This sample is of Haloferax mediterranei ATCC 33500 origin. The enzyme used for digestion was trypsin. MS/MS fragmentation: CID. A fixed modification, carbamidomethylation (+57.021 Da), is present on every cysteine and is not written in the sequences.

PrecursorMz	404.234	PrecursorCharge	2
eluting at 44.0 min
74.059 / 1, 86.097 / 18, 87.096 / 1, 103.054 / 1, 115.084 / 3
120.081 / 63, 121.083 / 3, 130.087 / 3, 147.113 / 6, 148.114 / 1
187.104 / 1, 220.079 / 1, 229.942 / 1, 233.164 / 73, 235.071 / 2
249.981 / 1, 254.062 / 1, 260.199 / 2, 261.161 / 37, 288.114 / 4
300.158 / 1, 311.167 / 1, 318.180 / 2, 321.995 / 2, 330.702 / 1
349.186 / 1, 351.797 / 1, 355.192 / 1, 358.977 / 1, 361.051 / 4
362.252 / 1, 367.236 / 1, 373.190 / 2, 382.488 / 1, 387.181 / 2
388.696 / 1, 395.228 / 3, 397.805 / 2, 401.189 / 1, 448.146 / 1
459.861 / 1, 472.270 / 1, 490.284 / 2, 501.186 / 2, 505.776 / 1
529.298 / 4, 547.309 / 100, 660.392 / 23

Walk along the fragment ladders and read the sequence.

The neutral mass is 806.453 Da for the 2+ precursor at m/z 404.234.

y ions: C-terminus first, starting mass water plus a proton (19.018):
y1 147.113: +128.095 = K
y2 260.199: +113.086 = L/I
y4 490.284: +230.085 = a mass that would fit E + T
y5 547.309: +57.025 = G
y6 660.392: +113.083 = L/I
Beyond the last y ion, up to the whole peptide (MH+): 147.07 = F

From the N-terminus, the b series, with one proton (1.007) as its origin:
b2 261.161: +260.154 = a mass that would fit F + L/I
b3 318.180: +57.019 = G

Putting the steps together: FLG[230.085]LK. This is not a full sequence. Each L may be isoleucine.

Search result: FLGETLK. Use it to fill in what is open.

The gap of 230.085 is ET, calculated 230.090.
Calculated mass 806.454 Da; observed 806.453 Da.

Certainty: firm
Interpreted peaks: 147.11 = y1 | 260.20 = y2 | 490.28 = y4 | 547.31 = y5 | 660.39 = y6 | 330.70 = y6²⁺ | 261.16 = b2 | 318.18 = b3 | 130.09 = y1-NH3 | 472.27 = y4-H2O | 529.30 = y5-H2O | 233.16 = a2 | 395.23 = precursor-H2O²⁺ | 300.16 = internal-LGE | 74.06 = immonium T | 86.10 = immonium L/I | 120.08 = immonium F | 121.08 = immonium F iso1 | 148.11 = y1 iso1